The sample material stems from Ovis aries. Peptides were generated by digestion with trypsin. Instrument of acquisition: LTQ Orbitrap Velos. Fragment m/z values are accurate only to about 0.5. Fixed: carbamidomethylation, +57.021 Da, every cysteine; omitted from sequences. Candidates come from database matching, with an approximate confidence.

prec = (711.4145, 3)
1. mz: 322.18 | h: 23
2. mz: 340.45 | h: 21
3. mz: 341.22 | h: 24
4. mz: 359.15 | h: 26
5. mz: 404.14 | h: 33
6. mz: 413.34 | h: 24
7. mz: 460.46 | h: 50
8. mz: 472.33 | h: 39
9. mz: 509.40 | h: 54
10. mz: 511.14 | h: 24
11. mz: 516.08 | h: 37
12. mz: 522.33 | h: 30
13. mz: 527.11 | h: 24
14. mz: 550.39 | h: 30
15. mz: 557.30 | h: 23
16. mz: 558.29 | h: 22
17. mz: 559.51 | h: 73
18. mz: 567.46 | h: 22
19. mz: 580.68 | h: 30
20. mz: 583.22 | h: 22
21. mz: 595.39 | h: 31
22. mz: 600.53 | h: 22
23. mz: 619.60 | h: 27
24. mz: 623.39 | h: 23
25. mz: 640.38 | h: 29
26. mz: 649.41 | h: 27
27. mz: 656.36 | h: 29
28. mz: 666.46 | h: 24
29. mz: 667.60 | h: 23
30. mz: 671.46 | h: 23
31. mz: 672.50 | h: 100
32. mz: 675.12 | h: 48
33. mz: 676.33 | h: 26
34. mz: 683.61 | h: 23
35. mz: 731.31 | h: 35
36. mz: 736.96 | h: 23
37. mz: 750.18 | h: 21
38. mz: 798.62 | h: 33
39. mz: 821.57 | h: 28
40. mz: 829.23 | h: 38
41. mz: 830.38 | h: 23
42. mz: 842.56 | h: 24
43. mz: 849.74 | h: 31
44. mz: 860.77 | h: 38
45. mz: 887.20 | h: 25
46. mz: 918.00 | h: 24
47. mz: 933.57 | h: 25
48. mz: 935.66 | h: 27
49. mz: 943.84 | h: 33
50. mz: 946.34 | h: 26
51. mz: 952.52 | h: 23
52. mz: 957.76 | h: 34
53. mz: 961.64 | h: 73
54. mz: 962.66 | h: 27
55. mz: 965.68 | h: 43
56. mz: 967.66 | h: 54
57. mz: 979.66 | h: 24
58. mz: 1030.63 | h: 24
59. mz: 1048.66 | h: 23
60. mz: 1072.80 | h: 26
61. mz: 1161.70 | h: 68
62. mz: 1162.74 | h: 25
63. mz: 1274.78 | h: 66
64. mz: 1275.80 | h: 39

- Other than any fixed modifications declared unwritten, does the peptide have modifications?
  No, none to report.

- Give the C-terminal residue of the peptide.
  It is lysine (K).

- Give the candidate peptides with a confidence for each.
  VVDVGSKIYVDDGLISLLVK
Confidence: very high

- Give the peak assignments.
  y3 at 359.15, y4 at 472.33, y5 at 559.51, y6 at 672.50, y8 at 842.56, y9 at 957.76, y10 at 1072.80, y16^2 at 860.77, y18^2 at 967.66, b4 at 413.34, b6 at 557.30, b8 at 798.62, b9 at 961.64, b14^2 at 731.31, b9+i at 962.66

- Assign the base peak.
  m/z 672.50 represents y6, namely the last 6 residues (ISLLVK), charge 1+.

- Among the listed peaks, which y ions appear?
  y3, y4, y5, y6, y8, y9, y10, y16 and y18.

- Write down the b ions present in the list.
  b4, b6, b8, b9 and b14.